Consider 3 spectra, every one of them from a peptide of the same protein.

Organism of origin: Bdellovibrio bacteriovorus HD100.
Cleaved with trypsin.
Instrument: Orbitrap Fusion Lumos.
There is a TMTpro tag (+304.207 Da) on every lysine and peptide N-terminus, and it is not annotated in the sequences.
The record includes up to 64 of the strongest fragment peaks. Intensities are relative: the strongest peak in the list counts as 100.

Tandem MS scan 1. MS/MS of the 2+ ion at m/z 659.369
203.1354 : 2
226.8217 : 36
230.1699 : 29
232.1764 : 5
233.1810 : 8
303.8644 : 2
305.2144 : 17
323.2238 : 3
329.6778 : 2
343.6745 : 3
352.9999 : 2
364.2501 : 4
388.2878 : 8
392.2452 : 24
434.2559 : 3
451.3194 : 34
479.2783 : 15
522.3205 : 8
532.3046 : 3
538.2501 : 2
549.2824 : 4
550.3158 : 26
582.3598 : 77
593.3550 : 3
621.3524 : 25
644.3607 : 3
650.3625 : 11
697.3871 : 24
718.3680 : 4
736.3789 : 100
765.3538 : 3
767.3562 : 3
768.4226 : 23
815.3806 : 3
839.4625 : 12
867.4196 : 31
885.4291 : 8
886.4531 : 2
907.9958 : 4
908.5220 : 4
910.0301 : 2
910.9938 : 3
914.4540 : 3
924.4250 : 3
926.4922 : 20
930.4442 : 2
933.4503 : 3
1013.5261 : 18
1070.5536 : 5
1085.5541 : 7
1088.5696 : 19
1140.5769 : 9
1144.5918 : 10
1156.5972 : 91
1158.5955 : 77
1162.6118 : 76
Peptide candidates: {"SSAADMK": 0.99}
Labelled peaks:
  305.2144 intact tag
  364.2501 a1
  392.2452 b1
  451.3194 y1
  479.2783 b2
  522.3205 a3
  532.3046 b3-H2O
  550.3158 b3
  582.3598 y2
  593.3550 a4
  621.3524 b4
  650.3625 precursor-H2O++
  697.3871 y3
  718.3680 b5-H2O
  736.3789 b5
  768.4226 y4
  839.4625 y5
  867.4196 b6
  926.4922 y6

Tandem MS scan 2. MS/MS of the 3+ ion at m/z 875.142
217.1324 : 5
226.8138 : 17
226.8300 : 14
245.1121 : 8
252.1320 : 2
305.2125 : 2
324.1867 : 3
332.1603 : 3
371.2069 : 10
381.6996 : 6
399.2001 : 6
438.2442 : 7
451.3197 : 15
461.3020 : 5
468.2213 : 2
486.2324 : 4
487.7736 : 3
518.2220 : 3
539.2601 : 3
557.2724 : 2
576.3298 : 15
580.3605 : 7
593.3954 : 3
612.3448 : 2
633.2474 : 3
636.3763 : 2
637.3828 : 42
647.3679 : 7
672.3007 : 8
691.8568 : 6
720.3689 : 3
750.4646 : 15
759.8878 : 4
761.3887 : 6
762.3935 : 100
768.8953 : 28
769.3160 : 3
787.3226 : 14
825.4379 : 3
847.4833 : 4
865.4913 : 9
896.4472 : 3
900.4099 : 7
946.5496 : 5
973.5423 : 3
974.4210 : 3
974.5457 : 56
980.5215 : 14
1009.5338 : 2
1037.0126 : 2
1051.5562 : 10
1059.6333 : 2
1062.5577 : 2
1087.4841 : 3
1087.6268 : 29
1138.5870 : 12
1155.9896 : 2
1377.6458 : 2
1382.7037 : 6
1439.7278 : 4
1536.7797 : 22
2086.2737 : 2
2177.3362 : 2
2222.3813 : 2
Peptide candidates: {"GVDADIVLPGPFSADDIGEK": 0.99}
Labelled peaks:
  252.1320 int(PGP)
  305.2125 intact tag
  332.1603 int(PFS)
  399.2001 int(PGPF)
  451.3197 y1
  461.3020 b2
  486.2324 int(PGPFS)
  518.2220 int(PFSAD)
  557.2724 int(PGPFSA)
  576.3298 b3
  580.3605 y2
  633.2474 int(PFSADD)
  637.3828 y3
  647.3679 b4
  691.8568 y10++
  720.3689 y11++
  750.4646 y4
  759.8878 y12-H2O++
  762.3935 b5
  768.8953 y12++
  825.4379 y13++
  847.4833 y5-H2O
  865.4913 y5
  946.5496 a7
  974.5457 b7
  980.5215 y6
  1051.5562 y7
  1059.6333 a8
  1087.6268 b8
  1138.5870 y8
  1382.7037 y10
  1439.7278 y11
  1536.7797 y12

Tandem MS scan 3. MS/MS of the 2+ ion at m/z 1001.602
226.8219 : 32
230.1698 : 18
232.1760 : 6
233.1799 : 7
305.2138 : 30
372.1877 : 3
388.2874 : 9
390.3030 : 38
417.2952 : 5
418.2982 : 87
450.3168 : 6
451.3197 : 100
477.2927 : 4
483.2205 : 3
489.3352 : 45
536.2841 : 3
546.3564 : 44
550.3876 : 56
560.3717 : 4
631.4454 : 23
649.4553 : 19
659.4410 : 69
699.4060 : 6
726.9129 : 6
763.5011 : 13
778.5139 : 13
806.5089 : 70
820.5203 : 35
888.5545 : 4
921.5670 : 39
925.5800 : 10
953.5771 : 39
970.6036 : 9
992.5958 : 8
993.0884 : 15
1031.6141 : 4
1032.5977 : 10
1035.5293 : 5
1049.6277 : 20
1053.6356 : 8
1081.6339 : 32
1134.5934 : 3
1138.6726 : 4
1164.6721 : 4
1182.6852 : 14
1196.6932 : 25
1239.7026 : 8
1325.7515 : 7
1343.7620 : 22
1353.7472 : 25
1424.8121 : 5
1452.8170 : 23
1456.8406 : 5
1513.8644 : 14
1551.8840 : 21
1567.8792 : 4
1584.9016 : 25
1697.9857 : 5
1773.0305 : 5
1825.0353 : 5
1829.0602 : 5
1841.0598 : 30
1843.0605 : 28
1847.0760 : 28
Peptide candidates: {"IAGLFFQTGNVVK": 0.99}
Labelled peaks:
  305.2138 intact tag
  372.1877 int(TGNV)
  390.3030 a1
  418.2982 b1
  451.3197 y1
  489.3352 b2
  536.2841 int(LFFQ)
  546.3564 b3
  550.3876 y2
  631.4454 y3-H2O
  649.4553 y3
  659.4410 b4
  763.5011 y4
  778.5139 a5
  806.5089 b5
  820.5203 y5
  921.5670 y6
  925.5800 a6
  953.5771 b6
  992.5958 precursor-H2O++
  993.0884 precursor-NH3++
  1031.6141 y7-H2O
  1032.5977 y7-NH3
  1049.6277 y7
  1053.6356 a7
  1081.6339 b7
  1164.6721 b8-H2O
  1182.6852 b8
  1196.6932 y8
  1239.7026 b9
  1325.7515 y9-H2O
  1343.7620 y9
  1353.7472 b10
  1424.8121 a11
  1452.8170 b11
  1456.8406 y10
  1513.8644 y11
  1551.8840 b12
  1567.8792 y12-NH3
  1584.9016 y12

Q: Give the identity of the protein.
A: Tail-specific protease (prc, Q6MP94).

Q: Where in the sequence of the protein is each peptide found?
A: SSAADMK (371-377), IAGLFFQTGNVVK (409-421), GVDADIVLPGPFSADDIGEK (518-537).

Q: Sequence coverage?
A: 6% (40 of 673 residues).